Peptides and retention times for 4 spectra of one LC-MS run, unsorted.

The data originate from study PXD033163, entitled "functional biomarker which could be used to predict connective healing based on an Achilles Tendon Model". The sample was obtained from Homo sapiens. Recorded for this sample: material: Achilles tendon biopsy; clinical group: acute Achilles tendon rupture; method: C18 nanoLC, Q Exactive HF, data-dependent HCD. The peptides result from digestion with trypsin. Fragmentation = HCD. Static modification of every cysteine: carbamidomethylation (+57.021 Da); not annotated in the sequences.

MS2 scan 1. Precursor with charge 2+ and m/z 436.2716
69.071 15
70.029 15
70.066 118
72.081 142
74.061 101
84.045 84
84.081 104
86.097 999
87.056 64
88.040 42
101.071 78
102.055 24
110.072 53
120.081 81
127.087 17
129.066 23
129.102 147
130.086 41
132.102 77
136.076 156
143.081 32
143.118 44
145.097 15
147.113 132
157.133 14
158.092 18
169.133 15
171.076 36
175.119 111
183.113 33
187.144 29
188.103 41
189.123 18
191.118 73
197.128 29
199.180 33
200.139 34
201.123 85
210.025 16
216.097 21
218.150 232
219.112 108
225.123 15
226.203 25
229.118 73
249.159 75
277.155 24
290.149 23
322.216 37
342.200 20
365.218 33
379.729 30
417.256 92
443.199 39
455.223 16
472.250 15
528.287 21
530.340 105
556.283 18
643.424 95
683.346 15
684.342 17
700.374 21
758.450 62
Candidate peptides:
1. LDLINKR (prob. 0.95)
Identified fragments: [(84.081, "K-NH3 immonium"), (86.097, "L/I immonium"), (87.056, "N immonium"), (88.040, "D immonium"), (158.092, "y1-NH3"), (175.119, "y1"), (201.123, "a2"), (229.118, "b2"), (322.216, "y5++"), (342.200, "b3"), (379.729, "y6++"), (417.256, "y3"), (530.340, "y4"), (643.424, "y5"), (758.450, "y6")]
Recorded at 23.1 min

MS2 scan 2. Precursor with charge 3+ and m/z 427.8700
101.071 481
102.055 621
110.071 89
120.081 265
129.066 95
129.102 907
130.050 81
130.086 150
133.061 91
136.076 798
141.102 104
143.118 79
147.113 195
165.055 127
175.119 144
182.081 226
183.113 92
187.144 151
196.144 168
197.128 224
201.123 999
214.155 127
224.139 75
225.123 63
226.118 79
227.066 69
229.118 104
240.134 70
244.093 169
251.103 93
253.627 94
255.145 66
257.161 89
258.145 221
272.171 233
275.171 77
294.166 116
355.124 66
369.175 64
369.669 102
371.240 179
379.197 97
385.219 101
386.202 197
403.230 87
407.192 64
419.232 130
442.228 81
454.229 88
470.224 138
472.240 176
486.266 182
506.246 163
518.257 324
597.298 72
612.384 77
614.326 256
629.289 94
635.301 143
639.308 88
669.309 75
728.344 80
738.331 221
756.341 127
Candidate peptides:
1. DLKDYEDQQK (prob. 0.99)
Identified fragments: [(101.071, "Q immonium"), (102.055, "E immonium"), (129.102, "y1-H2O"), (130.086, "y1-NH3"), (136.076, "Y immonium"), (147.113, "y1"), (201.123, "a2"), (229.118, "b2"), (257.161, "y2-H2O"), (258.145, "y2-NH3"), (275.171, "y2"), (385.219, "y3-H2O"), (386.202, "y3-NH3"), (403.230, "y3"), (407.192, "internal-KDY"), (454.229, "b4-H2O"), (472.240, "b4"), (518.257, "y4"), (629.289, "y5-H2O"), (635.301, "b5")]
Recorded at 18.2 min

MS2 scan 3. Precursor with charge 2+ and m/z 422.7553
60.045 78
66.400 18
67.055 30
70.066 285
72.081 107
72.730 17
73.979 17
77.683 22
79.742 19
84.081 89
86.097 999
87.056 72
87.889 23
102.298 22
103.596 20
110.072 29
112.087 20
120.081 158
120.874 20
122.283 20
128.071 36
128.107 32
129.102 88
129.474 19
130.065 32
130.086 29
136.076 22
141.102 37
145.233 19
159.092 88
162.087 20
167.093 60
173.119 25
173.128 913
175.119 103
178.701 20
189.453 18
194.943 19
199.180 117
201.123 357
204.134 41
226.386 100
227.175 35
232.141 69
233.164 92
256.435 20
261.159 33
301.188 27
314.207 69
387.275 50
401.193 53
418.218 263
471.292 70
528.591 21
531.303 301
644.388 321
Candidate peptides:
1. SLLLWGR (prob. 0.95)
Identified fragments: [(60.045, "a1"), (86.097, "L/I immonium"), (112.087, "R-NH3 immonium"), (159.092, "W immonium"), (173.128, "a2"), (175.119, "y1"), (199.180, "internal-LL-CO"), (201.123, "b2"), (227.175, "internal-LL"), (232.141, "y2"), (314.207, "b3"), (401.193, "y3-NH3"), (418.218, "y3"), (531.303, "y4"), (644.388, "y5")]
Recorded at 58.1 min

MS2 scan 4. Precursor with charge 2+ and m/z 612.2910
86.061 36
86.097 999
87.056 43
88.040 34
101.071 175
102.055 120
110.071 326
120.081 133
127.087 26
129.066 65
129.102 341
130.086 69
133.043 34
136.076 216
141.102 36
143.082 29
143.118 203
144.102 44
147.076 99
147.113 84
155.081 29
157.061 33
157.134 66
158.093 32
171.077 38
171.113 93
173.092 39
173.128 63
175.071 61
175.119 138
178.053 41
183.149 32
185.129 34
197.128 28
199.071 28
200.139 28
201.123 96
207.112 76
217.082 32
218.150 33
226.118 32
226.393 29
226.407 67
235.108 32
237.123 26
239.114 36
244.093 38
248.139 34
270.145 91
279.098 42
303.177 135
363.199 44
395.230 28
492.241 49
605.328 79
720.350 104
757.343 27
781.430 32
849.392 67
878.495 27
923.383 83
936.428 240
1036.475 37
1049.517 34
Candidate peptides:
1. SSLSEDLESTR (prob. 0.99)
Identified fragments: [(86.097, "L/I immonium"), (88.040, "D immonium"), (102.055, "E immonium"), (147.076, "a2"), (157.061, "b2-H2O"), (158.093, "y1-NH3"), (175.071, "b2"), (175.119, "y1"), (270.145, "b3-H2O"), (363.199, "y3"), (492.241, "y4"), (605.328, "y5"), (720.350, "y6"), (849.392, "y7"), (936.428, "y8"), (1049.517, "y9")]
Recorded at 30.1 min